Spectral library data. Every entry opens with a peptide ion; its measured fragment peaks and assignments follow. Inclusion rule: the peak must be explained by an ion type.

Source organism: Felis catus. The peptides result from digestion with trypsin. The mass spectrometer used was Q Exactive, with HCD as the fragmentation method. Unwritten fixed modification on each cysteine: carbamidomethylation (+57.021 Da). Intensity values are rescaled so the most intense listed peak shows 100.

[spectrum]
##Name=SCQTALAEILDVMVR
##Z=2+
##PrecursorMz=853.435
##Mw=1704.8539
101.0714,32 [imm Q]; 133.0432,9 [imm C(cam)]
175.1194,25 [y1]; 212.1030,21 [internal QT-H2O]
220.0747,4 [a2]; 230.1131,12 [internal QT]
248.0699,33 [b2]; 274.1876,6 [y2]
289.0960,9 [internal CQ]; 376.1284,16 [b3]
405.2271,20 [y3]; 459.1654,14 [b4-H2O]
477.1754,16 [b4]; 504.2965,38 [y4]
530.2034,15 [b5-H2O]; 548.2127,14 [b5]
619.3254,22 [y5]; 643.2857,11 [b6-H2O]
644.2756,3 [b6-NH3]; 661.2951,4 [b6]
732.4100,25 [y6]; 843.3676,4 [b8-H2O]
845.4914,30 [y7]; 861.3817,4 [b8]
974.5352,46 [y8]; 1045.5712,100 [y9]
1158.6570,64 [y10]; 1229.6914,34 [y11]
1330.7365,28 [y12]; 1441.7654,3 [y13-NH3]
Conf.: almost certain

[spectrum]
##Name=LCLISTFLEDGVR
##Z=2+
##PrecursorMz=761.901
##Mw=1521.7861
102.0555,5 [imm E]; 120.0809,15 [imm F]
133.0432,2 [imm C(cam)]; 175.1191,15 [y1]
183.1131,4 [internal IS-H2O]; 201.1230,3 [internal IS]
246.1272,21 [a2]; 274.1217,100 [b2]
331.2086,40 [y3]; 387.2057,54 [b3]
446.2353,9 [y4]; 472.2940,5 [a4]
500.2936,2 [b4]; 575.2769,7 [y5]
688.3655,11 [b6]; 835.4296,15 [b7]
936.4796,18 [y8]; 1006.4893,2 [y9-NH3]
1023.5103,72 [y9]; 1136.5935,31 [y10]
1249.6827,25 [y11]
Conf.: almost certain

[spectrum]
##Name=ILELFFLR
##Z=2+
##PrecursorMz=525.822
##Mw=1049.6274
120.0808,29 [imm F]; 175.1195,26 [y1]
199.1805,100 [a2]; 215.1377,6 [internal LE-CO]
227.1749,32 [b2]; 233.1640,17 [internal LF-CO]
243.1341,8 [internal LE]; 261.1591,5 [internal LF]
356.2182,8 [b3]; 435.2719,7 [y3]
582.3413,35 [y4]; 695.4193,31 [y5]
824.4651,91 [y6]; 937.5412,27 [y7]
Conf.: almost certain

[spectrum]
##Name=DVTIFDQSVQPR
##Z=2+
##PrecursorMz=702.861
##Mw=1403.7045
101.0716,6 [imm Q]; 120.0810,20 [imm F]
175.1193,15 [y1]; 187.1078,54 [a2]
187.1440,36 [internal TI-CO]; 197.1284,4 [internal TI-H2O]
215.1028,40 [b2]; 215.1380,17 [internal TI]
233.1649,5 [internal IF-CO]; 244.0927,4 [internal DQ]
255.1451,4 [y2-NH3]; 261.1591,4 [internal IF]
263.1027,4 [internal FD]; 272.1715,46 [y2]
288.1555,4 [a3]; 298.1396,74 [b3-H2O]
316.1502,47 [b3]; 400.2303,21 [y3]
411.2240,23 [b4-H2O]; 429.2337,6 [b4]
499.2998,11 [y4]; 586.3323,20 [y5]
697.3649,6 [y6-NH3]; 714.3893,30 [y6]
812.3902,4 [y7-NH3]; 829.4165,40 [y7]
959.4647,5 [y8-NH3]; 976.4844,100 [y8]
1089.5692,17 [y9]; 1190.6110,11 [y10]
Conf.: almost certain